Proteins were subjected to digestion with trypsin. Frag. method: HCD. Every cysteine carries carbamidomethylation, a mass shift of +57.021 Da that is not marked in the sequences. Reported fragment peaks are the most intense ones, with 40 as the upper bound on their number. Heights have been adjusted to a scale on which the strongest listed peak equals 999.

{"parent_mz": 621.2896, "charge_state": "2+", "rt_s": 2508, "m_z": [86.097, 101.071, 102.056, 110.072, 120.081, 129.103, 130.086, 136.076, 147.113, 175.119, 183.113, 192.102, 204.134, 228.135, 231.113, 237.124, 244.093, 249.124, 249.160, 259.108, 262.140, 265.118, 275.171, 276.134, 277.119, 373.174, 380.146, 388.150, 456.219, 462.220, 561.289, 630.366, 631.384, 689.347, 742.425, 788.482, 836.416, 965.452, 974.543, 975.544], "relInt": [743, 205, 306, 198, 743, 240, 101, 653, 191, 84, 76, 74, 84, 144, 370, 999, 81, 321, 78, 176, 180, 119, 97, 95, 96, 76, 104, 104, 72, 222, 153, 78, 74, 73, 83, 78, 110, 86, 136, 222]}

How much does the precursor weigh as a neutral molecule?
A neutral mass of 1240.565 Da follows from (m/z − 1.00728) × 2.

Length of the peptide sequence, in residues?
10 residues in total.

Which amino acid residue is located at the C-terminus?
Lysine, K.

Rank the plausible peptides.
EFEFQVAEDK, 99%

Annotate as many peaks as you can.
imm(Q) 101.071, a1 102.056, imm(F) 120.081, y1-H2O 129.103, y1-NH3 130.086, y1 147.113, a2 249.124, b2-H2O 259.108, y2 262.140, b2 277.119, y3-H2O 373.174, b3-H2O 388.150, y4 462.220, y5 561.289, y6 689.347, y7 836.416, y8 965.452